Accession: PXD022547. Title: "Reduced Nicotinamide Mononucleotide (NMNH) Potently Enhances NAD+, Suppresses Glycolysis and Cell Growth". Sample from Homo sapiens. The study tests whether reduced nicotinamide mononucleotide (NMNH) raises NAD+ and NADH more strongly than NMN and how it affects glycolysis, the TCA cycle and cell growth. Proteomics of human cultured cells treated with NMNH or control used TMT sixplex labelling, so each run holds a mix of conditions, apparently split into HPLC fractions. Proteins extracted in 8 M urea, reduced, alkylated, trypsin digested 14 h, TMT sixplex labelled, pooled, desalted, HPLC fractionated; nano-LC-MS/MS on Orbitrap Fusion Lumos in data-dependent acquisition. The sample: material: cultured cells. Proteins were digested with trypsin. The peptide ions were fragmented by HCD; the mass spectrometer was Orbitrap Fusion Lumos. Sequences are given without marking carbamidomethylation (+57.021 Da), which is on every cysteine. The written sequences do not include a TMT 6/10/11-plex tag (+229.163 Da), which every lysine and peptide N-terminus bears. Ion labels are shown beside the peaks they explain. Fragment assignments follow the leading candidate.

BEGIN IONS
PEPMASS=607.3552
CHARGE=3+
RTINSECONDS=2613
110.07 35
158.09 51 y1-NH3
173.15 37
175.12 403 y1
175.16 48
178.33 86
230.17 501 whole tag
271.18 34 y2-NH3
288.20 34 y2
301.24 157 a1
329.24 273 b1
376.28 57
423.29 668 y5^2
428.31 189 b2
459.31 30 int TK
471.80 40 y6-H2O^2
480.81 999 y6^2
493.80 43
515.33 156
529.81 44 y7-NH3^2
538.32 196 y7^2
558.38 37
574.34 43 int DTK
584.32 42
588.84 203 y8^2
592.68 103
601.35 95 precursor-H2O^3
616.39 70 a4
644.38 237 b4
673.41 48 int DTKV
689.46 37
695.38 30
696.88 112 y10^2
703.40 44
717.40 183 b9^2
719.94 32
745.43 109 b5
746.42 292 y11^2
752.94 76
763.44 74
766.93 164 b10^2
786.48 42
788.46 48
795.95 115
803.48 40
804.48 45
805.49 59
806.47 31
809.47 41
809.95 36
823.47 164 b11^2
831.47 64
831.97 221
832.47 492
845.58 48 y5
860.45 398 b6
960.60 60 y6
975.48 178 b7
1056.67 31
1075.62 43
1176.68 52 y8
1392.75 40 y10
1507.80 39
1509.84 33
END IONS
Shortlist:
1. VVSETN[+0.9840]DTKVLR [0.99]
Modifications: deamidation on N6
Elemental formula: C73[13C]8H140N18[15N]2O26
Theoretical neutral mass: 1819.0457 Da
Intensity explained: 73%
Bond coverage: 9 of 11
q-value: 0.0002
Species: Homo sapiens
Measured neutral mass: 1819.044 Da
Order not shown by the fragments: S3-E4, T8-K9